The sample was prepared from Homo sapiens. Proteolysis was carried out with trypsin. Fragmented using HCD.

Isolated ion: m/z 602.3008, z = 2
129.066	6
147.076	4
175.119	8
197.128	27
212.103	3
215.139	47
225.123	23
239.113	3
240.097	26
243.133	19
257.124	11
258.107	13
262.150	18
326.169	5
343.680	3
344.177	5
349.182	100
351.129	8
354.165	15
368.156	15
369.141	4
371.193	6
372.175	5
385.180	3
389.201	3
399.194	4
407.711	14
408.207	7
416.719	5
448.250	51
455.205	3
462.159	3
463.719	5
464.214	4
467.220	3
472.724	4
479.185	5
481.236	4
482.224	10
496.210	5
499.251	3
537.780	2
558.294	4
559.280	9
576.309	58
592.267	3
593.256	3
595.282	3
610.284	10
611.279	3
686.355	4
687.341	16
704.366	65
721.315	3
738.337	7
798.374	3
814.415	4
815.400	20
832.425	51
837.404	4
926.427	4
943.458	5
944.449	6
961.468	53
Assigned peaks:
349.182 y3
704.366 y6
576.309 y5
961.468 y8
832.425 y7
448.250 y4
215.139 a2
240.097 int(EQ-H2O)
225.123 b2-H2O
815.400 y7-NH3
243.133 b2
262.150 y2
687.341 y6-NH3
354.165 b3-H2O
407.711 y7-H2O 2+
258.107 int(EQ)
257.124 int(QQ)
610.284 b5-H2O
482.224 b4-H2O
559.280 y5-NH3
175.119 y1
738.337 b6-H2O
408.207 y7-NH3 2+
371.193 int(LEQ)
944.449 y8-NH3
943.458 y8-H2O
416.719 y7 2+
372.175 b3
344.177 a3
472.724 y8-NH3 2+
837.404 b7-H2O
686.355 y6-H2O
481.236 y8 2+
558.294 y5-H2O
814.415 y7-H2O
499.251 int(LEQQ)
385.180 int(QQQ)
343.680 y6-H2O 2+
537.780 y9 2+
Possible sequences: {"ELEQQQVSSR": "very high"}
Formula: C48H82N16O20; Precursor error: -1.7 ppm; Matched intensity: 84%; Bond coverage: 9 of 9; From protein: E3 ubiquitin-protein ligase CCNB1IP1 (CCNB1IP1, Q9NPC3); Protein positions: 261-270; Taxon: Homo sapiens; Observed mass: 1202.587 Da